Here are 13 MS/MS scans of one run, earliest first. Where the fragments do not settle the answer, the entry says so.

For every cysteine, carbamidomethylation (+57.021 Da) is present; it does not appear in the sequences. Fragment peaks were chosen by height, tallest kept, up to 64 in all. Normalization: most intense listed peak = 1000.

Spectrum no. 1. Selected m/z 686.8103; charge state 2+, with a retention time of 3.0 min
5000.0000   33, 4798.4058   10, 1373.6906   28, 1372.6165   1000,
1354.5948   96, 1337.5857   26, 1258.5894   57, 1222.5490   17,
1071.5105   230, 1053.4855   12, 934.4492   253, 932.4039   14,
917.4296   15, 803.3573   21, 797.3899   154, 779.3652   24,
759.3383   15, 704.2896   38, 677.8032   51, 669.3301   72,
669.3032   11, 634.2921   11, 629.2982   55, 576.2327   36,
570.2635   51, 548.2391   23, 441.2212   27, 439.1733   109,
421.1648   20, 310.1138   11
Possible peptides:
#1 DWHHQVEHER (99%)
Peaks accounted for: [(421.16, "b3-H2O"), (439.17, "b3"), (441.22, "y3"), (548.24, "a4"), (570.26, "y4"), (576.23, "b4"), (629.30, "y9(2+)"), (669.33, "y5"), (677.80, "prec-H2O(2+)"), (704.29, "b5"), (797.39, "y6"), (803.36, "b6"), (917.43, "y7-NH3"), (932.40, "b7"), (934.45, "y7"), (1071.51, "y8"), (1372.62, "prec")]

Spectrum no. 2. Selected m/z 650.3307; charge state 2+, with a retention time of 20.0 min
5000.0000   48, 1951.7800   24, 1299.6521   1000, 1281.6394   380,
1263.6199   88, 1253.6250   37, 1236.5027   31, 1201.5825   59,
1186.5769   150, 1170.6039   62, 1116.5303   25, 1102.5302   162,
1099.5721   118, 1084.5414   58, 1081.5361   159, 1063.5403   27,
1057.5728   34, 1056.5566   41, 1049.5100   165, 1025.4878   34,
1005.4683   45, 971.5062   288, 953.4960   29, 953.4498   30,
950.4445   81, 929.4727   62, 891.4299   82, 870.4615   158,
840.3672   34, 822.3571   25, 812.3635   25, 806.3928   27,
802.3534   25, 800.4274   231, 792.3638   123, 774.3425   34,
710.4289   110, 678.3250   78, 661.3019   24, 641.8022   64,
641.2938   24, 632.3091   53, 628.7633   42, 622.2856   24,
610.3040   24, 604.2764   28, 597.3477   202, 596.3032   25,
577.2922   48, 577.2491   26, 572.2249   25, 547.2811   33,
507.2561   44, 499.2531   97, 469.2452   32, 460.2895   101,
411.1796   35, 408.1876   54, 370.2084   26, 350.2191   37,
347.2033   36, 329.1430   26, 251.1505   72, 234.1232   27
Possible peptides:
#1 EAQTCLHLATR (99%)
Peaks accounted for: [(329.14, "b3"), (347.20, "y3"), (411.18, "int(CLH)"), (460.29, "y4"), (577.29, "y10-NH3(2+)"), (597.35, "y5"), (710.43, "y6"), (822.36, "b7-H2O"), (840.37, "b7"), (870.46, "y7"), (953.45, "b8"), (953.50, "y8-H2O"), (971.51, "y8"), (1099.57, "y9"), (1170.60, "y10"), (1299.65, "prec")]

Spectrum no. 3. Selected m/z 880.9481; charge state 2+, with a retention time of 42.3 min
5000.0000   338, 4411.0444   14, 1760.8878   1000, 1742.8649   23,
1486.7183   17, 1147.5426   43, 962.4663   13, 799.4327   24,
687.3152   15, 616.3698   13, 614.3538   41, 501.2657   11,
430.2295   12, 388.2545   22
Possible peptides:
#1 KVSDAIGQACDEVIAGK (90%)
Peaks accounted for: [(388.25, "y4"), (430.23, "b4"), (501.27, "b5"), (614.35, "b6"), (616.37, "y6"), (687.32, "b13(2+)"), (799.43, "b8"), (962.47, "y9"), (1147.54, "y11"), (1486.72, "b14"), (1760.89, "prec")]

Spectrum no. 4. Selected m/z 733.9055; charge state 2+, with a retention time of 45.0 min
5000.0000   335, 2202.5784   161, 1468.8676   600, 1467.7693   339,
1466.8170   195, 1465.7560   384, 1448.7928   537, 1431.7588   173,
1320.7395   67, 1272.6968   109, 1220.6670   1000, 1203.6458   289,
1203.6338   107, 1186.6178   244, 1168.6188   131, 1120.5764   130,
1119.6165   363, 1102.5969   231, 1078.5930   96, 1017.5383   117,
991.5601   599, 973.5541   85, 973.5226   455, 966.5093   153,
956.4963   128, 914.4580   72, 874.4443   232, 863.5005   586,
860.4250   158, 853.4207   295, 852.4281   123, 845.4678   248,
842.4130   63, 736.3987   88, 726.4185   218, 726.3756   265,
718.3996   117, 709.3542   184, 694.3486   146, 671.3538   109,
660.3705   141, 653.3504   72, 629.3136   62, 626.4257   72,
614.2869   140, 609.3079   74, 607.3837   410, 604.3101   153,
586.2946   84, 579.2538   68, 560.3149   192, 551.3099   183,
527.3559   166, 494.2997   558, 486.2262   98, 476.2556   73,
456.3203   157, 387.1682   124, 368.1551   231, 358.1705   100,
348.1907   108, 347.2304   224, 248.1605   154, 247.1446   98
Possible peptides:
#1 FVTQQQQLFVTK (99%)
Peaks accounted for: [(247.14, "b2"), (248.16, "y2"), (347.23, "y3"), (348.19, "b3"), (358.17, "int(TQQ)"), (476.26, "b4"), (494.30, "y4"), (551.31, "y9-H2O(2+)"), (560.31, "y9(2+)"), (586.29, "b5-H2O"), (604.31, "b5"), (607.38, "y5"), (660.37, "y11(2+)"), (842.41, "b7-H2O"), (860.43, "b7"), (863.50, "y7"), (956.50, "b8-NH3"), (973.52, "b8"), (973.55, "y8-H2O"), (991.56, "y8"), (1102.60, "y9-NH3"), (1119.62, "y9"), (1120.58, "b9"), (1203.63, "y10-NH3"), (1220.67, "y10")]

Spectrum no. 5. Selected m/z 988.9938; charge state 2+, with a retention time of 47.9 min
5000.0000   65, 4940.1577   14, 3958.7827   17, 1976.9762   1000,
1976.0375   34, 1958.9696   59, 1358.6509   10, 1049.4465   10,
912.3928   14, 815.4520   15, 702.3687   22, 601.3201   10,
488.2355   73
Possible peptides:
#1 INMEDAHTHLLTLPEDK (90%)
Peaks accounted for: [(488.24, "y4"), (601.32, "y5"), (702.37, "y6"), (815.45, "y7"), (912.39, "b8"), (1049.45, "b9"), (1358.65, "b12-H2O"), (1976.98, "prec")]

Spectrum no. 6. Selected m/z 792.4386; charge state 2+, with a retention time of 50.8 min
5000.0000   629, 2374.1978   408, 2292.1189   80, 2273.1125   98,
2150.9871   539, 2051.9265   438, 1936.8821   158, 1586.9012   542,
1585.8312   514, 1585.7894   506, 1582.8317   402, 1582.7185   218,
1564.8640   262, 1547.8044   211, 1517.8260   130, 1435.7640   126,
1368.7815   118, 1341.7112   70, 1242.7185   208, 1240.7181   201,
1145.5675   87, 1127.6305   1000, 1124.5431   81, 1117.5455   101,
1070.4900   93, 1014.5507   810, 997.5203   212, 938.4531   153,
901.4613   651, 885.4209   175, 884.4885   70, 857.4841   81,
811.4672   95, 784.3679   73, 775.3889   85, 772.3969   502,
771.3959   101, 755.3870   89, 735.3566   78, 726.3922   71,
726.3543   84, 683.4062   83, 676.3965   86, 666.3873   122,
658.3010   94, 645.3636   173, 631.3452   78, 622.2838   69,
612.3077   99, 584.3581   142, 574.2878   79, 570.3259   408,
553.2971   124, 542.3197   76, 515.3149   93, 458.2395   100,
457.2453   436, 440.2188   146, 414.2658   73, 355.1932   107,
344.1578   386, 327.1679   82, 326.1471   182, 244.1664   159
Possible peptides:
#1 NTQIILQEETGIPK (99%)
Peaks accounted for: [(244.17, "y2"), (326.15, "b3-H2O"), (344.16, "b3"), (414.27, "y4"), (440.22, "b4-NH3"), (457.25, "b4"), (515.31, "y5"), (553.30, "b5-NH3"), (570.33, "b5"), (666.39, "b6-NH3"), (683.41, "b6"), (755.39, "y7-H2O"), (811.47, "b7"), (901.46, "y8"), (997.52, "y9-NH3"), (1014.55, "y9"), (1127.63, "y10"), (1240.72, "y11"), (1368.78, "y12")]

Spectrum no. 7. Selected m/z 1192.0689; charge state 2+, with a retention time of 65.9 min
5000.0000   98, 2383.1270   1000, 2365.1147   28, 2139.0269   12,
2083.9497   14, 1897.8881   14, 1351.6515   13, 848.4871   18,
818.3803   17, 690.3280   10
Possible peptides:
#1 IWDAGFQVDCDLDSGTTLNKK (90%)
Peaks accounted for: [(690.33, "b6"), (818.38, "b7"), (848.49, "y8"), (1351.65, "y12"), (1897.89, "y17"), (2083.95, "y19"), (2383.13, "prec")]

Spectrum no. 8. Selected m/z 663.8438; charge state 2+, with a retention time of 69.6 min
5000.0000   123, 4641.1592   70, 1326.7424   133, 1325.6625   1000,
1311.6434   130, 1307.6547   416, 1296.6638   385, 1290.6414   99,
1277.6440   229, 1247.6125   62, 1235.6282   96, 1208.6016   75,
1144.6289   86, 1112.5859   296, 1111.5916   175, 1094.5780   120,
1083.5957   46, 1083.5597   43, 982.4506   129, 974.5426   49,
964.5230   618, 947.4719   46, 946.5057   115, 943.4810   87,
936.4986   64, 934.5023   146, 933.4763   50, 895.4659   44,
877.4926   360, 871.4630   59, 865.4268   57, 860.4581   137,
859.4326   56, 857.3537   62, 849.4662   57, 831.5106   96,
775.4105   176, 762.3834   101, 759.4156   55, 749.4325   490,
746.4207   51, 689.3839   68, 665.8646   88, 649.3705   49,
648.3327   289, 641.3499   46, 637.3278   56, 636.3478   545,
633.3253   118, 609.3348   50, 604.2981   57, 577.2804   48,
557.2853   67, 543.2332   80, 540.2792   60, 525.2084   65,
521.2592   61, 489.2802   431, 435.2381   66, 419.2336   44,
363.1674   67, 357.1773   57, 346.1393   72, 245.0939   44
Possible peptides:
#1 TNFSQLFSNLR (99%)
Peaks accounted for: [(346.14, "b3-NH3"), (363.17, "b3"), (489.28, "y4"), (636.35, "y5"), (749.43, "y6"), (860.46, "y7-NH3"), (877.49, "y7"), (946.51, "y8-H2O"), (964.52, "y8"), (1111.59, "y9"), (1208.60, "y10-NH3")]

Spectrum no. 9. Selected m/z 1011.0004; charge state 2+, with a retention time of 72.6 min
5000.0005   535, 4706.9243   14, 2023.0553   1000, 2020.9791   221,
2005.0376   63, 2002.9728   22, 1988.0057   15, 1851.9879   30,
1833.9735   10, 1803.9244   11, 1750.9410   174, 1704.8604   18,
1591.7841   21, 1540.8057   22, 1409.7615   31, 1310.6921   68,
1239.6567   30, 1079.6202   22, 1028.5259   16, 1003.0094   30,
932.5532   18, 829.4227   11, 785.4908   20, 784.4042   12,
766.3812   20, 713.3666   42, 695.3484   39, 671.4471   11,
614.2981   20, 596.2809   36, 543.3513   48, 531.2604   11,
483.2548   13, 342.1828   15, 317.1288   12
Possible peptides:
#1 GCVLTFDTVQAHVDSMIK (90%)
Peaks accounted for: [(317.13, "b3"), (531.26, "b5"), (829.42, "y7"), (1028.53, "y9"), (1591.78, "y14"), (1704.86, "y15"), (1803.92, "y16"), (2020.98, "prec")]

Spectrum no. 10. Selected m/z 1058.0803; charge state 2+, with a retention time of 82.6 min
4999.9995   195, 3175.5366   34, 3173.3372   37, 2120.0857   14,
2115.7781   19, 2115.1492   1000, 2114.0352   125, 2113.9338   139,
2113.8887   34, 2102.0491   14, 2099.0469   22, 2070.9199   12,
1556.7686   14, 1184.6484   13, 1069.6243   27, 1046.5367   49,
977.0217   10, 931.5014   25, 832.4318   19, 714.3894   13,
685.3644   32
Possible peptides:
#1 KLEQWFVDPVAQEVISVK (60%)
Peaks accounted for: [(685.36, "b5"), (832.43, "b6"), (931.50, "b7"), (1046.54, "b8"), (1069.62, "y10"), (1184.65, "y11"), (2115.15, "prec")]

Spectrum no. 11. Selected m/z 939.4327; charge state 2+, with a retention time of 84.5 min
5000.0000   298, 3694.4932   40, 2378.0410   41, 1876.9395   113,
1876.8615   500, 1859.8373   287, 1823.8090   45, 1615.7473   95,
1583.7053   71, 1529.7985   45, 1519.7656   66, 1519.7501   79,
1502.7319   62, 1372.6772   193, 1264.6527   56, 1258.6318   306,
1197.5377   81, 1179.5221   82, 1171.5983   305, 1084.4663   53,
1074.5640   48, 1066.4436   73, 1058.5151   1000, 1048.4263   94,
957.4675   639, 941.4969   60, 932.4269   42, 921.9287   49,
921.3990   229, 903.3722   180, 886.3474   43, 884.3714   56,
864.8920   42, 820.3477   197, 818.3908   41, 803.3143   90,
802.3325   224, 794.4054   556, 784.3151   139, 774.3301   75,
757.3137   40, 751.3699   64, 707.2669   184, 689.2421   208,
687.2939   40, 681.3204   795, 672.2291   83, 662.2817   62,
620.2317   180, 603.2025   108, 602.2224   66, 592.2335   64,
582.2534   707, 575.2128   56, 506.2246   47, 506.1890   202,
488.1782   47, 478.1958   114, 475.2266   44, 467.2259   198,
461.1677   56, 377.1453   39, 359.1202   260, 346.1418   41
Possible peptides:
#1 DGADFNSLTYLVDYER (99%)
Peaks accounted for: [(359.12, "b4"), (377.15, "int(DFN)"), (467.23, "y3"), (478.20, "a5"), (488.18, "b5-H2O"), (506.19, "b5"), (582.25, "y4"), (592.23, "a6"), (602.22, "b6-H2O"), (603.20, "b6-NH3"), (620.23, "b6"), (681.32, "y5"), (707.27, "b7"), (751.37, "y12-H2O(2+)"), (794.41, "y6"), (802.33, "b8-H2O"), (803.31, "b8-NH3"), (820.35, "b8"), (921.40, "b9"), (957.47, "y7"), (1058.52, "y8"), (1066.44, "b10-H2O"), (1084.47, "b10"), (1171.60, "y9"), (1197.54, "b11"), (1258.63, "y10"), (1372.68, "y11"), (1519.75, "y12")]

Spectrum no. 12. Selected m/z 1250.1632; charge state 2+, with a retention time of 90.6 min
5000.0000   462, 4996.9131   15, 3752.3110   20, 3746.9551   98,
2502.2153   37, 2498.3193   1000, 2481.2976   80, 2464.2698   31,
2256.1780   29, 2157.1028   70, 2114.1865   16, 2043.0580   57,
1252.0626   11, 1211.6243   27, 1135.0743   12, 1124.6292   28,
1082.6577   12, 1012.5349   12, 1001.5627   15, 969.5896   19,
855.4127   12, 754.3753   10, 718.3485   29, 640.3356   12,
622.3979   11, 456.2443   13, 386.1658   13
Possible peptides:
#1 EIVNPSNSGSLLYLTSDSTFIIK as its M+1 isotope (90%)
Peaks accounted for: [(456.24, "b4"), (640.34, "b6"), (754.38, "b7"), (1124.63, "y10"), (1211.62, "b12"), (2043.06, "y19"), (2157.10, "y20"), (2256.18, "y21")]

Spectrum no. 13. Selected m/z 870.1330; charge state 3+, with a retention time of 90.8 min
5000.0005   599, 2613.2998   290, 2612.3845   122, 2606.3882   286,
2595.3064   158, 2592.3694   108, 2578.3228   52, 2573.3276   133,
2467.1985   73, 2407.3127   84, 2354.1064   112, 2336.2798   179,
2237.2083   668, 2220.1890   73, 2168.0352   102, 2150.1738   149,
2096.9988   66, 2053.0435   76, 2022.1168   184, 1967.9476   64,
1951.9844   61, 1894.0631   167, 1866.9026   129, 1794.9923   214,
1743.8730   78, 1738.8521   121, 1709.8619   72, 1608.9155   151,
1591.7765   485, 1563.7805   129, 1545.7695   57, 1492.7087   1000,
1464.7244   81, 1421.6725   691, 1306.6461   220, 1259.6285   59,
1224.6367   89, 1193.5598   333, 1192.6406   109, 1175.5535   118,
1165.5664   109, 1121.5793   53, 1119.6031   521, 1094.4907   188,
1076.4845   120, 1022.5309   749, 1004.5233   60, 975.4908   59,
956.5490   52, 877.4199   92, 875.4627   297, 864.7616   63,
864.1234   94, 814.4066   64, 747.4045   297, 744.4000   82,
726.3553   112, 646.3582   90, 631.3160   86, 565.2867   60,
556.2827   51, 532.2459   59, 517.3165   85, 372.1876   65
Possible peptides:
#1 SNAVSQQVWPWILQEIRPTLDK (90%)
Peaks accounted for: [(372.19, "b4"), (814.41, "b8"), (864.12, "prec-H2O(3+)"), (1608.92, "y13"), (1794.99, "y14"), (1894.06, "y15"), (2022.12, "y16"), (2150.17, "y17"), (2220.19, "y18-NH3"), (2237.21, "y18"), (2336.28, "y19"), (2407.31, "y20")]

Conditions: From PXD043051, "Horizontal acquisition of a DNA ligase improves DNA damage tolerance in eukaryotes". The sample was taken from Adineta vaga. Soluble protein extraction by Dounce lysis, dialysis, FASP tryptic digestion, nanoUHPLC (C18 25 cm) on timsTOF Pro (Bruker) nanoLC-MS/MS. Conditions of this sample: material: whole animal soluble protein extract. Protein digestion was performed with trypsin. Instrument used: timsTOF Pro.